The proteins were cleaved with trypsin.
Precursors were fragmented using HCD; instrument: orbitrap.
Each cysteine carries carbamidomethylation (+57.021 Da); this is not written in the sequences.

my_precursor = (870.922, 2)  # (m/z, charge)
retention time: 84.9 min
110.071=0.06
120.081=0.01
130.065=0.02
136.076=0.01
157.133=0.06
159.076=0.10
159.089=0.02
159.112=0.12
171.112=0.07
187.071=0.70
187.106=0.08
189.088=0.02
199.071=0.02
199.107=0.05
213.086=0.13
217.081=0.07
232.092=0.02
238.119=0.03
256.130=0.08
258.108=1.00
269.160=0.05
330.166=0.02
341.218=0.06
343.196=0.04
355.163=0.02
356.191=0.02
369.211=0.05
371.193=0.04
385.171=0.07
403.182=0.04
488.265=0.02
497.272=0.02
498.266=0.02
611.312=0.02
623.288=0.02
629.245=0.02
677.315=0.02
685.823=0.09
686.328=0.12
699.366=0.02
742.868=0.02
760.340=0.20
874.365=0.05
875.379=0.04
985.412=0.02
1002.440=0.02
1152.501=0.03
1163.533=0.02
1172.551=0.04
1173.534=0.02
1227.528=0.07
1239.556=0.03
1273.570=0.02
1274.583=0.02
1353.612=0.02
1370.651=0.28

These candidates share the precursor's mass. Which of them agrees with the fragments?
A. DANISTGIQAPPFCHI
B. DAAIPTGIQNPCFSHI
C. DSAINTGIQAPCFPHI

It is B, DAAIPTGIQNPCFSHI. Totals of matched b and y ions: 2 for A, 10 for B and 1 for C.

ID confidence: 0.99
Annotation: 269.160 [y2], 356.191 [y3], 760.340 [y6], 1002.440 [y8], 1172.551 [y10], 1370.651 [y12], 685.823 [y12²⁺], 187.071 [b2], 258.108 [b3], 371.193 [b4], 985.412 [y8-NH3], 1353.612 [y12-NH3], 677.315 [y12-NH3²⁺], 159.076 [a2], 343.196 [a4], 171.112 [int. GI], 199.107 [int. PT], 238.119 [int. PTG-H2O], 256.130 [int. PTG], 369.211 [int. IPTG], 497.272 [int. PTGIQ], 611.312 [int. PTGIQN], 629.245 [int. PCFSH], 110.071 [H immonium], 120.081 [F immonium], 686.328 [y12²⁺+i]